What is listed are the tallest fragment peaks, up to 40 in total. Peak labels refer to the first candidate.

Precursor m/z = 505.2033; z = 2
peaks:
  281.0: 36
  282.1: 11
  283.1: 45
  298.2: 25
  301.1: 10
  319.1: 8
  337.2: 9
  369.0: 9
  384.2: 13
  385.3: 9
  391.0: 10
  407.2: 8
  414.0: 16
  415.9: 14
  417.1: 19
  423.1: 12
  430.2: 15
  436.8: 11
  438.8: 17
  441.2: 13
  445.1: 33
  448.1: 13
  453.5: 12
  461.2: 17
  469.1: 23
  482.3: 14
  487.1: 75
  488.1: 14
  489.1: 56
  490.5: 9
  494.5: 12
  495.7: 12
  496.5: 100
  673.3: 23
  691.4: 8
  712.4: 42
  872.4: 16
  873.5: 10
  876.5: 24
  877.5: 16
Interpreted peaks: 337.2 -> y3 +NGF, 712.4 -> y6 +SC(cam)K, 872.4 -> y7 +C(cam), 436.8 -> y7++, 298.2 -> b2 +HC(cam), 673.3 -> b5 +SC(cam)K, 319.1 -> y3-H2O, 496.5 -> p-H2O++, 873.5 -> y7 isotope
Best hit: HC(cam)SC(cam)KNGF
Confidence in the match: almost certain
PTMs: carbamidomethylation on C2 and carbamidomethylation on C4; Theoretical neutral mass: 1008.3906 Da; Intensity explained: 29%; Bond coverage: 3 of 7; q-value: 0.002; From protein: Vitamin K-dependent protein S (PROS1, P07225); Location: 183-190; Organism: Homo sapiens; Observed mass: 1008.392 Da; Stretches of unproven order: S3-K5, N6-F8

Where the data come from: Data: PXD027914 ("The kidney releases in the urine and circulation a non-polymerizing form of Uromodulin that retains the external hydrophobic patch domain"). Origin (species): Homo sapiens. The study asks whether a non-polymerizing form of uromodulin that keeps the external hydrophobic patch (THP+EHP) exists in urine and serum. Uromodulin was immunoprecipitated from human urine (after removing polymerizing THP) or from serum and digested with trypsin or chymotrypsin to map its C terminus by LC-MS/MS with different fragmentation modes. Conditions of this sample: method: Orbitrap Fusion Lumos, chymotrypsin digest, CID. Digestion protease: chymotrypsin. Fragmentation technique: CID. Fragment tolerance: 0.5 m/z.